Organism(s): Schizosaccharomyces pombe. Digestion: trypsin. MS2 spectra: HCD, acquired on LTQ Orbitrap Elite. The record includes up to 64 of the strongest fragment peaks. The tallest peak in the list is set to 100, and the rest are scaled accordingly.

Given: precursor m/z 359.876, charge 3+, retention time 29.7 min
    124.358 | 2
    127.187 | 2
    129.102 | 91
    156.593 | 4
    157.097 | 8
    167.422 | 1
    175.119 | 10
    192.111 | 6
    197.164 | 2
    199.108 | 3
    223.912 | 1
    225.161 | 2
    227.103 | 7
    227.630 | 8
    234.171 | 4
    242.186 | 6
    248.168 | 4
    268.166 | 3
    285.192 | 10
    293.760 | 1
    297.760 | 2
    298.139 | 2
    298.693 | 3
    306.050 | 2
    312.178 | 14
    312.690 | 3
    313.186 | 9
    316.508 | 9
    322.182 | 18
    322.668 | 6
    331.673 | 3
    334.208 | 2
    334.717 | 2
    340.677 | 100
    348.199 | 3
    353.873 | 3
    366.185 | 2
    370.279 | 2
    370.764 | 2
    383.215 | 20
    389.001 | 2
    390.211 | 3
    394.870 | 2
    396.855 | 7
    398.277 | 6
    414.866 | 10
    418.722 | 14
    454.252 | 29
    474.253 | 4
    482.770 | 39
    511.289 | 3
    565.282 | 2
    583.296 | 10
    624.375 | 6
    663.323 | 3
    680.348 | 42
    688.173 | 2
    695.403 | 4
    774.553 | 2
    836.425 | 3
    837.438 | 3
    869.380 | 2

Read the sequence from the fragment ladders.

The precursor at m/z 359.876, charge 3+, has a neutral mass of 1076.606 Da.

Starting from water plus a proton (19.018), the y series reads from the C-terminus:
y1 175.119: +156.101 = R
y2 312.178: +137.059 = H
y3 383.215: +71.037 = A
y4 454.252: +71.037 = A
y5 583.296: +129.044 = E
y6 680.348: +97.052 = P
Delta (MH+ - last y): 397.27 = a gap that this step does not resolve

b ladder (N-terminus first), start = proton (1.007):
b2 242.186: +241.179 = a gap that could be K + L/I
b? 398.277: +156.091 = a gap that could be R, or G + V
b? 624.375: +226.098 = a gap that could be E + P
b? 695.403: +71.028 = A
End of the b ladder to MH+ - H2O: 364.20 = a gap that this step does not resolve

Together the steps give [241.179 Da][156.091 Da]PEAAHR, with each open stretch written as its mass.

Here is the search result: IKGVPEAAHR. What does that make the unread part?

IK accounts for the 241.179 gap (calc. 241.179).
GV accounts for the 156.091 gap (calc. 156.090).
The whole peptide comes to 1076.609 Da, against 1076.606 measured.

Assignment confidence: very strong, 99%
Matched peaks: 175.119: y1, 312.178: y2, 156.593: y2^2, 383.215: y3, 192.111: y3^2, 454.252: y4, 227.630: y4^2, 583.296: y5, 680.348: y6, 340.677: y6^2, 390.211: y7^2, 418.722: y8^2, 482.770: y9^2, 322.182: y9^3, 242.186: b2, 398.277: b4, 248.168: b5^2, 624.375: b6, 312.690: b6^2, 695.403: b7, 366.185: y3-NH3, 565.282: y5-H2O, 663.323: y6-NH3, 331.673: y6-H2O^2, 474.253: y9-NH3^2, 225.161: b2-NH3, 370.279: a4, 353.873: precursor-H2O^3, 129.102: GV-CO internal, 157.097: GV internal, 199.108: PE-CO internal, 227.103: PE internal, 285.192: KGV internal, 298.139: PEA internal